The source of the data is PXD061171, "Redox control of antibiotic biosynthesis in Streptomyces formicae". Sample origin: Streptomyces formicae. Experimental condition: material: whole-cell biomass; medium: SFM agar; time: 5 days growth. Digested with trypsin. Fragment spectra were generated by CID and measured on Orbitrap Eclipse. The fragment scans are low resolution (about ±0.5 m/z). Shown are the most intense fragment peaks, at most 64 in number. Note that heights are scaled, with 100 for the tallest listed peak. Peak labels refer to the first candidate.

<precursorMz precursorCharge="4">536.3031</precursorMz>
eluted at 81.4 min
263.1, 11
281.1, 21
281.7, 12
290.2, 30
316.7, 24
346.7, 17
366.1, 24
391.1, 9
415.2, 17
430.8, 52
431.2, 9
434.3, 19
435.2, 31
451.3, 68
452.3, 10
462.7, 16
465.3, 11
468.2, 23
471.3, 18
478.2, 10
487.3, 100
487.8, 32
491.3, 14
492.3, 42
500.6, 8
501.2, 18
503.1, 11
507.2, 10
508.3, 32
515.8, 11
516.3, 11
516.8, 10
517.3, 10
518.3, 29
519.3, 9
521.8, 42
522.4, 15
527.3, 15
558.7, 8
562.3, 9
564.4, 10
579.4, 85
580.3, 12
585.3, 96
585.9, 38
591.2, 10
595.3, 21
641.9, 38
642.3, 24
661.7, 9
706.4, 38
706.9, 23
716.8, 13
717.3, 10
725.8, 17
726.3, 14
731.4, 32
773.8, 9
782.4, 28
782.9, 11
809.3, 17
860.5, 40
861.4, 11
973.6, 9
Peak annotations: 487.3: b6^2; 585.3: y7^2; 579.4: y2; 451.3: y1; 521.8: b7-H2O^2; 860.5: b5; 641.9: y8^2; 706.4: y9^2; 731.4: b4; 290.2: y2^2; 782.4: b11^2; 434.3: b1; 725.8: b10^2; 580.3: y2+i; 861.4: b5+i; 452.3: y1+i; 507.2: a2; 973.6: b6; 562.3: y2-NH3
Peptide call: (tmtpro)-ETPVELSFDQIQK(tmtpro)
Match confidence: firm
Modified residues: a TMTpro tag on the N-terminus and a TMTpro tag on K13; Monoisotopic mass: 2141.1865 Da; Precursor error: -1.5 ppm; Intensity explained: 47%; Backbone bonds with an ion: 7 of 12; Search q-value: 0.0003; From protein: Transcription termination/antitermination protein NusG (nusG, A0ABY3WH70); Protein positions: 287-299; Observed mass: 2141.183 Da; Order taken from the database: T2-V4, S7-Q10